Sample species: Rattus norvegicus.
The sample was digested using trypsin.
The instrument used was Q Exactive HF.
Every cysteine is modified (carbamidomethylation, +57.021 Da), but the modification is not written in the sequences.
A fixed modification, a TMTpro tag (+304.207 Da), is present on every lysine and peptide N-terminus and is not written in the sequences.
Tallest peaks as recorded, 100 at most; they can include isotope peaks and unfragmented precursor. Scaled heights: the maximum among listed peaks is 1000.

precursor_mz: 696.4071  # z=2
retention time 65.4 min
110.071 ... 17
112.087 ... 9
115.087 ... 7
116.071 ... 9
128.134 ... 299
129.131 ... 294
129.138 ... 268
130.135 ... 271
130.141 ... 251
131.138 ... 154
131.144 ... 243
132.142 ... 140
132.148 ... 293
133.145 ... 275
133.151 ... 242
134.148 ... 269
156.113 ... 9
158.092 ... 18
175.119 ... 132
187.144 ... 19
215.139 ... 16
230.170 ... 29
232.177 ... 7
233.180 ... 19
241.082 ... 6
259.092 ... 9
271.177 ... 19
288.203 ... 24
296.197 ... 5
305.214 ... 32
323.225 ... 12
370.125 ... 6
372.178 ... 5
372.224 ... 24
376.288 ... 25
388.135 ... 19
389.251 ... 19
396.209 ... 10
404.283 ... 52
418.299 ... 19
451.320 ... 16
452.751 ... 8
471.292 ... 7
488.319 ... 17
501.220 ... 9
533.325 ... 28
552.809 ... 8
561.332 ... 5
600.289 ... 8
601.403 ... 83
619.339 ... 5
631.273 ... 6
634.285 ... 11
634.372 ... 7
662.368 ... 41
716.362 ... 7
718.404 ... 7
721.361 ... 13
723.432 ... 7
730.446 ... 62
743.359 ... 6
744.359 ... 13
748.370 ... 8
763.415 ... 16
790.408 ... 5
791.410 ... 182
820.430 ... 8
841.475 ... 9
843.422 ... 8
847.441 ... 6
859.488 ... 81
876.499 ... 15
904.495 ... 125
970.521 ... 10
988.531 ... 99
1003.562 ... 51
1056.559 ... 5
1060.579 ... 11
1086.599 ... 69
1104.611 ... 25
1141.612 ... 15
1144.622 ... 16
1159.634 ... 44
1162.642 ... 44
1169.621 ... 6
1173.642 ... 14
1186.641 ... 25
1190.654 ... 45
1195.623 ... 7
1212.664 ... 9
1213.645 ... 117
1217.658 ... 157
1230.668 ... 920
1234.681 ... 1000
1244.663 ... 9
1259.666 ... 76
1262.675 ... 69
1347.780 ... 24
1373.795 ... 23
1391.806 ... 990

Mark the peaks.
175.119 y1; 288.203 y2; 389.251 y3; 488.319 y4; 601.403 y5; 730.446 y6; 859.488 y7; 988.531 y8; 404.283 b1; 533.325 b2; 662.368 b3; 791.410 b4; 904.495 b5; 1003.562 b6; 1104.611 b7; 158.092 y1-NH3; 271.177 y2-NH3; 372.224 y3-NH3; 471.292 y4-NH3; 841.475 y7-H2O; 970.521 y8-H2O; 1086.599 b7-H2O; 376.288 a1; 634.372 a3; 763.415 a4; 876.499 a5; 1391.806 prec; 370.125 internal-EEE-H2O; 372.178 internal-EEI; 388.135 internal-EEE; 501.220 internal-EEEI; 112.087 Imm-R-NH3; 305.214 whole tag; 128.134 reporter ion; 129.131 reporter ion; 129.138 reporter ion; 130.135 reporter ion; 130.141 reporter ion; 131.138 reporter ion; 131.144 reporter ion; 132.142 reporter ion; 132.148 reporter ion; 133.145 reporter ion; 133.151 reporter ion; 134.148 reporter ion

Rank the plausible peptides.
VEEEIVTLR
Assignment confidence: secure
Alternatives: -

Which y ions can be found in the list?
y1, y2, y3, y4, y5, y6, y7 and y8.

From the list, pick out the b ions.
b1, b2, b3, b4, b5, b6 and b7.

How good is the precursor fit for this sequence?
The expected m/z is 696.4069, making the error +0.3 ppm.

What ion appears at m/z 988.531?
Ion y8 is the peak at m/z 988.531: the last 8 residues (EEEIVTLR), charge 1+.